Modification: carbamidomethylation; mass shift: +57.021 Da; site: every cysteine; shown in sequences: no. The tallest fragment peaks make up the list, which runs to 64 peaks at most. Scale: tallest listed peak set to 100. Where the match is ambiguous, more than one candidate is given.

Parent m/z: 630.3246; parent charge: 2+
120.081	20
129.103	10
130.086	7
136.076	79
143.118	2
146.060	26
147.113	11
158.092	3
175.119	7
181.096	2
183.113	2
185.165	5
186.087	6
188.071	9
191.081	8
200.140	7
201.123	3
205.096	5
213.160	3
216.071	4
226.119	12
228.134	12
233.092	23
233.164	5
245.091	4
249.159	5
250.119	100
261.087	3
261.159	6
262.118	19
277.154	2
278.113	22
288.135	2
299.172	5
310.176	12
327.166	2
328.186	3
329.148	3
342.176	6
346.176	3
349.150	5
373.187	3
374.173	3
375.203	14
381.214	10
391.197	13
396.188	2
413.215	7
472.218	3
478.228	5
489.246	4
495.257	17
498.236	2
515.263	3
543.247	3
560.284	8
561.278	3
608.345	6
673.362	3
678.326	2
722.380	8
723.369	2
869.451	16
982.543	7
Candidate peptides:
1. NYIFNINAYK (secure)
Modifications: none
Monoisotopic mass: 1258.6346 Da
Error: +0.0 ppm
Bond coverage: 8 of 9
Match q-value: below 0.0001
From protein: Glycosyl transferase (PMI3191, B4F147)
Taxon: Proteus mirabilis
Precursor neutral mass: 1258.635 Da
Matched peaks:
- y1+, 147.113
- y2+, 310.176
- y3+, 381.214
- y4+, 495.257
- y5+, 608.345
- y6+, 722.380
- y7+, 869.451
- y8+, 982.543
- b2+, 278.113
- b3+, 391.197
- y1-H2O+, 129.103
- y1-NH3+, 130.086
- y4-NH3+, 478.228
- b2-NH3+, 261.087
- b3-H2O+, 373.187
- b3-NH3+, 374.173
- a2+, 250.119
- int NA-CO, 158.092
- int NA, 186.087
- int NI-CO, 200.140
- int NI, 228.134
- int IF-CO, 233.164
- int YI-CO, 249.159
- int IF, 261.159
- int FN, 262.118
- int YI, 277.154
- int INA, 299.172
- int NIN, 342.176
- int NAY, 349.150
- int IFN, 375.203
- int NINA, 413.215
- int FNIN, 489.246
- imm(F), 120.081
- imm(Y), 136.076

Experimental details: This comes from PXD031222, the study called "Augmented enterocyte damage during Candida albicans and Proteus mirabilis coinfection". The study covers Candida albicans and Proteus mirabilis HI4320. Sample details: strain: HI4320; medium: KBM cell culture medium; treatment: none (unconditioned medium); time: 5 h. Proteolysis was carried out with trypsin. Source instrument: Q Exactive HF.